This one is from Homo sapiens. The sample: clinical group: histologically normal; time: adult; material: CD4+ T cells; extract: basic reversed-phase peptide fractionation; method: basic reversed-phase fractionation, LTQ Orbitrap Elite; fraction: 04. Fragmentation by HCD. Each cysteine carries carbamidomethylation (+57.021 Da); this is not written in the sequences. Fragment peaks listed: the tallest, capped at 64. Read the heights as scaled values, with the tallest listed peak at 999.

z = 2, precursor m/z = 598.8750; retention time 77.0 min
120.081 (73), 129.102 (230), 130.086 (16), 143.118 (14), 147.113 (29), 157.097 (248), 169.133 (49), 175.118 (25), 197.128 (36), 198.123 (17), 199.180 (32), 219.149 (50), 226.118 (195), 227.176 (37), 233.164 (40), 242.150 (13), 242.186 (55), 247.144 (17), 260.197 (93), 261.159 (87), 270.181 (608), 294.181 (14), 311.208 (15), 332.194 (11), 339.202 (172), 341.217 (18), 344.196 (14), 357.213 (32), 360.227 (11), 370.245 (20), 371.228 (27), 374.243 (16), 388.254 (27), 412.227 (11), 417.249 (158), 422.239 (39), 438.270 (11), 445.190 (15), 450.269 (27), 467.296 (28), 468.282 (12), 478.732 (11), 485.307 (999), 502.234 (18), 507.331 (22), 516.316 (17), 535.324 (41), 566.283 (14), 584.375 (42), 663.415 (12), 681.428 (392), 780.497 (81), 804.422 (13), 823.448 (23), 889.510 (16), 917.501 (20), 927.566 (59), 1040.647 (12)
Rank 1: [Carbamyl]-IIFVPVPQLK (firm)
Calculated mass: 1195.7329 Da
Precursor error: +2.1 ppm
Share of listed intensity explained: 91%
Taxon: Homo sapiens
Residues the ladder does not order: none
Marked peaks:
- 147.113: y1
- 260.197: y2
- 388.254: y3
- 485.307: y4
- 584.375: y5
- 681.428: y6
- 341.217: y6^2
- 780.497: y7
- 927.566: y8
- 1040.647: y9
- 157.097: b1
- 270.181: b2
- 417.249: b3
- 516.316: b4
- 130.086: y1-17
- 370.245: y3-18
- 371.228: y3-17
- 467.296: y4-18
- 468.282: y4-17
- 129.102: a1
- 242.186: a2
- 169.133: int VP-28
- 197.128: int VP
- 198.123: int PQ-28
- 219.149: int FV-28
- 226.118: int PQ
- 233.164: int IF-28
- 242.150: int QL
- 247.144: int FV
- 261.159: int IF
- 294.181: int PVP
- 339.202: int PQL
- 344.196: int FVP
- 360.227: int IFV
- 422.239: int PVPQ
- 438.270: int VPQL
- 535.324: int PVPQL
- 120.081: imm. F